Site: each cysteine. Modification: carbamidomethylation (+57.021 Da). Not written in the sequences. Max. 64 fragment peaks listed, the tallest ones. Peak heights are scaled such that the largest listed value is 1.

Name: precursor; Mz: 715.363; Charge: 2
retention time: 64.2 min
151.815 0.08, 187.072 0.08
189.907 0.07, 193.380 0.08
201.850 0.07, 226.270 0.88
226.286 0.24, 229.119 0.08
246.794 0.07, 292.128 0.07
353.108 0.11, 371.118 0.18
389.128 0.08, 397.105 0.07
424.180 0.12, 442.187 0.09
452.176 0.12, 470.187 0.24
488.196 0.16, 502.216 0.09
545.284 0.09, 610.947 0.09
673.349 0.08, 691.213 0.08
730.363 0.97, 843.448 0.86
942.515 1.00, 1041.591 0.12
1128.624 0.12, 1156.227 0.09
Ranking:
#1 EGDSVVIGQCRPL, 0.90
Calculated mass: 1428.7031 Da; Cleavage: one end was not made by the enzyme; Stretches of unproven order: E1-G2, C10-L13
Interpreted peaks:
545.284,y4
673.349,y5
730.363,y6
843.448,y7
942.515,y8
1041.591,y9
1128.624,y10
187.072,b2
389.128,b4
488.196,b5
371.118,b4-H2O
470.187,b5-H2O
502.216,int. GQCR

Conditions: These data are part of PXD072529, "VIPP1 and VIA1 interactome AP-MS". Species in the dataset: Synechocystis sp. PCC 6803 and Chlamydomonas reinhardtii. Recorded for this sample: extract: co-immunoprecipitation eluate, in-gel trypsin digest. Proteins were subjected to digestion with trypsin. Precursors were fragmented using HCD.